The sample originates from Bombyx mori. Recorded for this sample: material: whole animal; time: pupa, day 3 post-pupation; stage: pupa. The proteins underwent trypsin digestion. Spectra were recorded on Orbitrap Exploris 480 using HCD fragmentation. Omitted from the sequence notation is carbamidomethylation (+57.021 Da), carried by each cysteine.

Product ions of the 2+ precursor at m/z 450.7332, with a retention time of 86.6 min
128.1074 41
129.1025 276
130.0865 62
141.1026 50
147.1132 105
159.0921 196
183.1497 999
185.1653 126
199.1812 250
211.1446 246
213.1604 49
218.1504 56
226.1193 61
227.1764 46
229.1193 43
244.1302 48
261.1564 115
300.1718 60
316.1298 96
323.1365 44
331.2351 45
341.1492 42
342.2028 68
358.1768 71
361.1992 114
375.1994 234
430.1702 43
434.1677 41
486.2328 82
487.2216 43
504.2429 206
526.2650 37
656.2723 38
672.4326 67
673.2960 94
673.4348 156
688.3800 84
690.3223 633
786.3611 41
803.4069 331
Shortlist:
  PLWENNK | 90%
  PIWENNK | 10%
PTMs: none | Calculated monoisotopic mass: 899.4501 Da | Precursor error: +1.9 ppm | Backbone bonds with an ion: 6 of 6 | Residues the ladder does not order: none
Peak labels, taking the likeliest candidate: 129.10 [y1-18], 130.09 [y1-17], 147.11 [y1], 159.09 [immonium W], 183.15 [a2], 211.14 [b2], 244.13 [y2-17], 261.16 [y2], 300.17 [int. LW], 316.13 [int. WE], 358.18 [y3-17], 375.20 [y3], 430.17 [int. WEN], 486.23 [y4-18], 504.24 [y4], 526.27 [b4], 673.30 [y5-17], 690.32 [y5], 803.41 [y6]